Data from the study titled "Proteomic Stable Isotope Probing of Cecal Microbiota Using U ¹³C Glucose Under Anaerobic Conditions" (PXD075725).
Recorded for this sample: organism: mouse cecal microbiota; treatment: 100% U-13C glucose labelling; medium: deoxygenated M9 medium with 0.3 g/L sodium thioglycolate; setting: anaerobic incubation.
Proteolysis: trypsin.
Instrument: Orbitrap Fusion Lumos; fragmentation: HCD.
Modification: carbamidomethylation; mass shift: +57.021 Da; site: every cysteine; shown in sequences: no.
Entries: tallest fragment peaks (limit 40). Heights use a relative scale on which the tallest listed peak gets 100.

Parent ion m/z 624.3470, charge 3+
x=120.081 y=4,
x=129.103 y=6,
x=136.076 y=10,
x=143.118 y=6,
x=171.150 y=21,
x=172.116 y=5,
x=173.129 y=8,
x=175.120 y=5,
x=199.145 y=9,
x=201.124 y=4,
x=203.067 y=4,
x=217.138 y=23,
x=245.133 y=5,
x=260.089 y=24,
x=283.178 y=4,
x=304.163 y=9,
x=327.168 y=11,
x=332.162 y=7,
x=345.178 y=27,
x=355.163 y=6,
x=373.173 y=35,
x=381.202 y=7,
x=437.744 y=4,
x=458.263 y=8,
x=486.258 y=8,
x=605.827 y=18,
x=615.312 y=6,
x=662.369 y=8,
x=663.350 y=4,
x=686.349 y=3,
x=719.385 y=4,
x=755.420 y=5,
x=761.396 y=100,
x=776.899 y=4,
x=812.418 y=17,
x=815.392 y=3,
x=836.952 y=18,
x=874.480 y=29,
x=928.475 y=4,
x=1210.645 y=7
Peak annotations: 175.120 is y1 +R | 304.163 is y2 +E | 615.312 is y5 +PVD | 686.349 is y6 +A | 815.392 is y7 +E | 928.475 is y8 +L | 1210.645 is y11 +PGK | 605.827 is y11^2+ | 662.369 is y12^2+ +L | 755.420 is y14^2+ +SV | 836.952 is y15^2+ +Y | 199.145 is b2 +VV | 171.150 is a2 | 283.178 is int(PGK) | 136.076 is imm. Y
Assignment: VVYSVLPGKLEAPVDER (secure)
Elemental formula: C85H139N21O26
Mass error: -0.5 ppm
Measured neutral mass: 1870.019 Da
Stretches of unproven order: S4-V5, P7-K9, P13-D15
Apparently also in the isolation window: SDGIIPVNEFR, charge 2, m/z 623.82; its peaks: 203.067 is b2 | 260.089 is b3 | 373.173 is b4 | 486.258 is b5 | 761.396 is y6 | 874.480 is y7